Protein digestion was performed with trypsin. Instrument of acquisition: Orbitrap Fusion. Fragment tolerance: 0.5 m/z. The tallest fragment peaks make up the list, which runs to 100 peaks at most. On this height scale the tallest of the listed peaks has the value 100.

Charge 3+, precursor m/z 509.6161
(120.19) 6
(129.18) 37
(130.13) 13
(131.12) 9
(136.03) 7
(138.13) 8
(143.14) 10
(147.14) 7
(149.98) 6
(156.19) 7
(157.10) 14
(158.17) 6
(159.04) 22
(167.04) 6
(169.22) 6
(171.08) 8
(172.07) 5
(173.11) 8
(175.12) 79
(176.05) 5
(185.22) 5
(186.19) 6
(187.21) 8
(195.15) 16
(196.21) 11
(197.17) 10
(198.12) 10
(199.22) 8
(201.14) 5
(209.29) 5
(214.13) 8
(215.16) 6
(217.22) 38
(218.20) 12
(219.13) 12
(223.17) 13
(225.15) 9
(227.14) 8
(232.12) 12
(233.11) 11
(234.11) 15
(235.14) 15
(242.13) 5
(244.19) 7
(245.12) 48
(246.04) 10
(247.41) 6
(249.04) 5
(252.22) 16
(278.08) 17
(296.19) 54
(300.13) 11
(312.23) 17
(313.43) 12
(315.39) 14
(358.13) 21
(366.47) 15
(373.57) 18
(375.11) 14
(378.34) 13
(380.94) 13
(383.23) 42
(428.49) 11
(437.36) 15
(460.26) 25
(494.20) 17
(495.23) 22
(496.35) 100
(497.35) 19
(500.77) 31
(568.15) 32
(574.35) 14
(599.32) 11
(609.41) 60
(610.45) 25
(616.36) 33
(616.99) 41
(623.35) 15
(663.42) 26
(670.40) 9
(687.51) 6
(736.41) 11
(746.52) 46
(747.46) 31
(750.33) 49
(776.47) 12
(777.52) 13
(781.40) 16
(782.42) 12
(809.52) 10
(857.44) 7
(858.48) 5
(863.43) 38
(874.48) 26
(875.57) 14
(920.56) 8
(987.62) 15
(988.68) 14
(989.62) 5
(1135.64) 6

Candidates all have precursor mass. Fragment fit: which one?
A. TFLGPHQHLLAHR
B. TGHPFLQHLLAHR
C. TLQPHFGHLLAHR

Selected: B, TGHPFLQHLLAHR.

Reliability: almost certain, 99%
Peak annotations:
- y(1), 175.12
- y(2), 312.23
- y(3), 383.23
- y(4), 496.35
- y(5), 609.41
- y(6), 746.52
- y(7), 874.48
- y(8), 987.62
- y(8)++, 494.20
- y(9)++, 568.15
- y(10)++, 616.36
- b(2), 159.04
- b(3), 296.19
- b(7), 781.40
- b(11)-H2O++, 599.32
- immonium F, 120.19
- y(4) isotope, 497.35
- y(5) isotope, 610.45
- y(7) isotope, 875.57